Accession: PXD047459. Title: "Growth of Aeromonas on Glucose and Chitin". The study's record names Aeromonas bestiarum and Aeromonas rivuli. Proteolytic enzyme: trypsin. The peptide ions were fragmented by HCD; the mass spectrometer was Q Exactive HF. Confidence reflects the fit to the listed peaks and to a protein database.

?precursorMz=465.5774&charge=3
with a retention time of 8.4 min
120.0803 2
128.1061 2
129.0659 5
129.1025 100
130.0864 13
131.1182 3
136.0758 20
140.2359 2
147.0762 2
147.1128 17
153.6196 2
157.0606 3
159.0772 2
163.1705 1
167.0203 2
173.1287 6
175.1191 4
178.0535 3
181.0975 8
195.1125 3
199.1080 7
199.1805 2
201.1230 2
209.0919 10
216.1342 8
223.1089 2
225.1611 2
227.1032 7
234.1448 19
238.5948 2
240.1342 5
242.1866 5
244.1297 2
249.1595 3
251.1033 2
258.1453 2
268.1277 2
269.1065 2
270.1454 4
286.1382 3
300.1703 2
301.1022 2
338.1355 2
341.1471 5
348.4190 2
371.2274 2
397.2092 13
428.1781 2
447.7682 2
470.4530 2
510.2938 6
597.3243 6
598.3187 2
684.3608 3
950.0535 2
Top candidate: LKEPENSSLYSK
How sure: 50%
Runners-up: LKEPENSSIYSK (confidence 50%)
Peak assignments (best match):
120.0803 2 ?
128.1061 2 ?
129.0659 5 ?
129.1025 100 y_1-H2O
130.0864 13 y_1-NH3
131.1182 3 ?
136.0758 20 Y immonium
140.2359 2 ?
147.0762 2 ?
147.1128 17 y_1
153.6196 2 ?
157.0606 3 ?
159.0772 2 ?
163.1705 1 ?
167.0203 2 ?
173.1287 6 ?
175.1191 4 ?
178.0535 3 ?
181.0975 8 ?
195.1125 3 ?
199.1080 7 y_3 2+
199.1805 2 ?
201.1230 2 ?
209.0919 10 ?
216.1342 8 y_2-H2O
223.1089 2 ?
225.1611 2 b_2-NH3
227.1032 7 ?
234.1448 19 y_2
238.5948 2 ?
240.1342 5 ?
242.1866 5 b_2
244.1297 2 ?
249.1595 3 ?
251.1033 2 ?
258.1453 2 ?
268.1277 2 ?
269.1065 2 ?
270.1454 4 ?
286.1382 3 ?
300.1703 2 ?
301.1022 2 ?
338.1355 2 ?
341.1471 5 internal PEN
348.4190 2 ?
371.2274 2 b_3
397.2092 13 y_3
428.1781 2 internal PENS
447.7682 2 ?
470.4530 2 ?
510.2938 6 y_4
597.3243 6 b_5
598.3187 2 ?
684.3608 3 y_6
950.0535 2 ?